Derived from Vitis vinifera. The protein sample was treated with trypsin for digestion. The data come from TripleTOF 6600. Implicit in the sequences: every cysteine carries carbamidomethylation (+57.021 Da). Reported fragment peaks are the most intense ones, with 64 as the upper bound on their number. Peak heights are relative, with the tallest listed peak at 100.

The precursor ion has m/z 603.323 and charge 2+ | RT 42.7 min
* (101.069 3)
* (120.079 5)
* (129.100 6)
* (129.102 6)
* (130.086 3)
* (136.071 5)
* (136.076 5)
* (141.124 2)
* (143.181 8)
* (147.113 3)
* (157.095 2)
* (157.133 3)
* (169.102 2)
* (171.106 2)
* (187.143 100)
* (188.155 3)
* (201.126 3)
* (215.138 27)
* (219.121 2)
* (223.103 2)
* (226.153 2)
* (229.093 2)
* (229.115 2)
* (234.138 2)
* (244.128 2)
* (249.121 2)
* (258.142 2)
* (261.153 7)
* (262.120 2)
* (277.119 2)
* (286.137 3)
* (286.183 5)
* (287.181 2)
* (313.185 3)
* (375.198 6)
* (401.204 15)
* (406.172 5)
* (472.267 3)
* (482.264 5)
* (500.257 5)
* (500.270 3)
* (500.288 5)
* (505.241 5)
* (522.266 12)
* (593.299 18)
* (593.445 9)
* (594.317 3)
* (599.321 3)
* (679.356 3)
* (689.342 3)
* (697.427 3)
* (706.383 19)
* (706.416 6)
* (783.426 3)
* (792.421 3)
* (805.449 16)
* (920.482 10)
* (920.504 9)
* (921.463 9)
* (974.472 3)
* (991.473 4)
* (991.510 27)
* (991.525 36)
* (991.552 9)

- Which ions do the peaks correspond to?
  y1 +K (147.113), y2 +N (261.153), y3 +N (375.198), y4 +F (522.266), y5 +A (593.299), y6 +I (706.383), y7 +V (805.449), y8 +D (920.482), y9 +A (991.525), b2 +TL (215.138), b3 +A (286.183), b4 +D (401.204), b5 +V (500.270), y1-18 (129.102), y1-17 (130.086), y2-17 (244.128), y4-17 (505.241), y6-17 (689.342), y9-17 (974.472), b5-18 (482.264), a2 (187.143), precursor-18^2+ (594.317), int. NN (229.093), int. FN (262.120), int. ADV (286.137), immonium F (120.079), b3 isotope (287.181)

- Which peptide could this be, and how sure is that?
  TLADVIAFNNK (prob. 0.90)

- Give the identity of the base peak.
  The annotation at m/z 187.143 is a2, which stands for the first 2 residues (TL), charge 1+, minus CO.

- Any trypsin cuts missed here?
  No, none.

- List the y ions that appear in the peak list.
  y1, y2, y3, y4, y5, y6, y7, y8 and y9.

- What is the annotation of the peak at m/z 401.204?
  At m/z 401.204 the ion is b4, which denotes the first 4 residues (TLAD), charge 1+.